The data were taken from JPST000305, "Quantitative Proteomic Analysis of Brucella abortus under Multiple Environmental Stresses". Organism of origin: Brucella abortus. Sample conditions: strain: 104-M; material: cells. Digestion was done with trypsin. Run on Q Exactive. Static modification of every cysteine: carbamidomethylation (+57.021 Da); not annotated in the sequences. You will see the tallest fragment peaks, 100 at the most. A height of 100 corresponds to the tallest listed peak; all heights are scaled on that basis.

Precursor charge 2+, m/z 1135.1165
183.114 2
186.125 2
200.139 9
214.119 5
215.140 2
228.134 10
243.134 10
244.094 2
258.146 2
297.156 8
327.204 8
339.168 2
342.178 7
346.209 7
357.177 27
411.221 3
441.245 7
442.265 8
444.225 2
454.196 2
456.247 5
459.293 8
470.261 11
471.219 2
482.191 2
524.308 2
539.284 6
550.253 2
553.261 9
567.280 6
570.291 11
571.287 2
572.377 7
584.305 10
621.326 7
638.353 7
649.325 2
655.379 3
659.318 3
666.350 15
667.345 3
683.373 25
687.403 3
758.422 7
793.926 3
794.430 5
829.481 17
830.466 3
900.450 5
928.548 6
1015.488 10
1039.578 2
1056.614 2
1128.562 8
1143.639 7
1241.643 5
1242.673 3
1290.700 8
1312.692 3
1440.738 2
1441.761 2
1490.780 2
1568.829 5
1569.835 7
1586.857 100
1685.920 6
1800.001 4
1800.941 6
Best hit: LENINVPAQFSQVAADILAQK
Confidence: 99%
Modified residues: none | Formula: C101H165N27O32 | Calculated mass: 2268.2114 Da | Mass error: +3.1 ppm | Share of listed intensity explained: 76% | Cleavages seen: 14 of 20 | Taxon: Brucella abortus | Measured neutral mass: 2268.218 Da
Fragment ions: 346.209 = y3 +AQK, 459.293 = y4 +L, 572.377 = y5 +I, 687.403 = y6 +D, 829.481 = y8 +AA, 928.548 = y9 +V, 1056.614 = y10 +Q, 1143.639 = y11 +S, 1290.700 = y12 +F, 1586.857 = y15 +PAQ, 793.926 = y15²⁺, 1685.920 = y16 +V, 243.134 = b2 +LE, 357.177 = b3 +N, 470.261 = b4 +I, 584.305 = b5 +N, 683.373 = b6 +V, 1440.738 = b13, 258.146 = y2-NH3, 442.265 = y4-NH3, 1039.578 = y10-NH3, 1568.829 = y15-H2O, 1569.835 = y15-NH3, 339.168 = b3-H2O, 567.280 = b5-NH3, 666.350 = b6-NH3, 215.140 = a2, 655.379 = a6, 186.125 = int. NV-CO, 200.139 = int. NI-CO, 214.119 = int. NV, 228.134 = int. NI, 244.094 = int. EN, 297.156 = int. PAQ, 327.204 = int. INV, 342.178 = int. NIN, 441.245 = int. NINV, 444.225 = int. PAQF, 471.219 = int. ENIN, 659.318 = int. PAQFSQ, 794.430 = y15²⁺ M+1